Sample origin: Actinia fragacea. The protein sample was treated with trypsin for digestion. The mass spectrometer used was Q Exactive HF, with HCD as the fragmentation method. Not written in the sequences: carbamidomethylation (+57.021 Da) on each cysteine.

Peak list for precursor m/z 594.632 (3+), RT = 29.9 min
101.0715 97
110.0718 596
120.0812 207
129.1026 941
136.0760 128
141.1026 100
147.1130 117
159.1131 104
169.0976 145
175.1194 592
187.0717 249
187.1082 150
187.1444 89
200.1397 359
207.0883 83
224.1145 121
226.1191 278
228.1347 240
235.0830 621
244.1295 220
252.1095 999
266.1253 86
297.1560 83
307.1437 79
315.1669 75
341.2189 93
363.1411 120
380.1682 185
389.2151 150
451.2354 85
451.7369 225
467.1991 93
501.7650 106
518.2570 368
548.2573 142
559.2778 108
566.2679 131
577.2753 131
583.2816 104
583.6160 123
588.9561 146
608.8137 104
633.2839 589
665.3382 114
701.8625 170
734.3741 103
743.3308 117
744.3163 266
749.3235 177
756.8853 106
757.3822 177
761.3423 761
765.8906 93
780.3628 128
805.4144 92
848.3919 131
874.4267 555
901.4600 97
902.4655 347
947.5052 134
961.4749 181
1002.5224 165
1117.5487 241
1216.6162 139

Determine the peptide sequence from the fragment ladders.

The 3+ precursor at m/z 594.632 corresponds to a neutral mass of 1780.874 Da.

y ladder as read from the C-terminus, with water plus a proton (19.018) as the base:
y1 175.1194: +156.1016 = R
y3 389.2151: +214.0957 = tentatively D + V, order unknown
y4 518.2570: +129.0419 = E
y5 633.2839: +115.0269 = D
y6 761.3423: +128.0584 = Q
y7 874.4267: +113.0844 = L/I
y8 1002.5224: +128.0957 = K
y9 1117.5487: +115.0263 = D
y10 1216.6162: +99.0675 = V
The gap from the last y ion to the whole peptide (MH+) is 565.27, which corresponds to a gap (residues unknown)

b fragments, read from the N-terminus, starting with one proton (1.007):
b2 252.1095: +251.1022 = tentatively H + N, order unknown
b3 380.1682: +128.0587 = Q
b4 467.1991: +87.0309 = S
b5 566.2679: +99.0688 = V
b6 665.3382: +99.0703 = V
b7 780.3628: +115.0246 = D

So far the sequence reads [gap 251.1022]QSVVDKLQDE[gap 214.0957]R, with masses in place of the unread parts. Leu and Ile weigh the same, so both are written L.

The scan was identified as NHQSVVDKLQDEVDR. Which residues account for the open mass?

- NH: calculated 251.102, observed 251.1022
- VD: calculated 214.095, observed 214.0957
Its calculated mass is 1780.870 Da, and the precursor gives 1780.874.

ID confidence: secure, 99%
Assigned peaks:
  101.0715 Imm-Q
  110.0718 Imm-H
  159.1131 internal SV-CO
  169.0976 internal SV-H2O
  175.1194 y(1)
  187.1082 internal SV
  224.1145 a(2)
  235.0830 b(2)-NH3
  244.1295 internal DK
  252.1095 b(2)
  266.1253 internal HQ
  297.1560 internal QSV-H2O
  315.1669 internal QSV
  363.1411 b(3)-NH3
  380.1682 b(3)
  389.2151 y(3)
  467.1991 b(4)
  501.7650 y(8)(2+)
  518.2570 y(4)
  548.2573 b(5)-H2O
  559.2778 y(9)(2+)
  566.2679 b(5)
  588.9561 prec-NH3(3+)
  608.8137 y(10)(2+)
  633.2839 y(5)
  665.3382 b(6)
  701.8625 y(12)(2+)
  743.3308 y(6)-H2O
  744.3163 y(6)-NH3
  756.8853 y(13)-H2O(2+)
  757.3822 y(13)-NH3(2+)
  761.3423 y(6)
  765.8906 y(13)(2+)
  780.3628 b(7)
  874.4267 y(7)
  1002.5224 y(8)
  1117.5487 y(9)
  1216.6162 y(10)